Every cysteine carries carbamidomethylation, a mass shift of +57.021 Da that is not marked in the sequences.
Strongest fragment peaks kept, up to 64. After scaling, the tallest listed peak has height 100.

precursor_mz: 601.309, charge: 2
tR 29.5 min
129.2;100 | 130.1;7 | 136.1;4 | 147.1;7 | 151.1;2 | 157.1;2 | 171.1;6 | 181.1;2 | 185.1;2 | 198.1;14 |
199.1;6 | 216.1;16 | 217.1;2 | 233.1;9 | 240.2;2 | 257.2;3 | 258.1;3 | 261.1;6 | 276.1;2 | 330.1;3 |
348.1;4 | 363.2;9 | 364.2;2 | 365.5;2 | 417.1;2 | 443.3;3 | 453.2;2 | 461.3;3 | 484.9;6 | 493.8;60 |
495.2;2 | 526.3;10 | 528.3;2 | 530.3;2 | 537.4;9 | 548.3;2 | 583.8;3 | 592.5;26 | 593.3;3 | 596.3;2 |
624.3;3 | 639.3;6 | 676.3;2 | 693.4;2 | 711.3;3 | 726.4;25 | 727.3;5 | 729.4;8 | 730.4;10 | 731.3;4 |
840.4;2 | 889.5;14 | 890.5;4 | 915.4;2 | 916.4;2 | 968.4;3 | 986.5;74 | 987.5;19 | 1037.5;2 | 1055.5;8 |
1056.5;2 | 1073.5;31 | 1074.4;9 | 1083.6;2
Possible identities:
1. KSPYSLYSEK (0.99)
Calculated monoisotopic mass: 1200.6027 Da | Share of listed intensity explained: 78% | Backbone bonds with an ion: 9 of 9 | Precursor neutral mass: 1200.603 Da | Residues the ladder does not order: none
Matched peaks: 129.2 [y1-H2O]; 136.1 [immonium Y]; 147.1 [y1]; 198.1 [b2-H2O]; 216.1 [b2]; 258.1 [y2-H2O]; 276.1 [y2]; 363.2 [y3]; 364.2 [y3 13C]; 493.8 [y8++]; 526.3 [y4]; 537.4 [y9++]; 592.5 [parent-H2O++]; 639.3 [y5]; 676.3 [b6]; 726.4 [y6]; 727.3 [y6 13C]; 889.5 [y7]; 890.5 [y7 13C]; 968.4 [y8-H2O]; 986.5 [y8]; 987.5 [y8 13C]; 1037.5 [b9-H2O]; 1055.5 [b9]; 1073.5 [y9]; 1074.4 [y9 13C]

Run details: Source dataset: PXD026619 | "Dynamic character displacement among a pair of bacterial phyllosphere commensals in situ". The study covers Rhizobium sp. Leaf68 and Sphingomonas sp. Leaf257. Peptides were generated by digestion with trypsin. Run on Orbitrap Fusion, fragmented with HCD. Expect fragment mass errors of up to 0.5 m/z.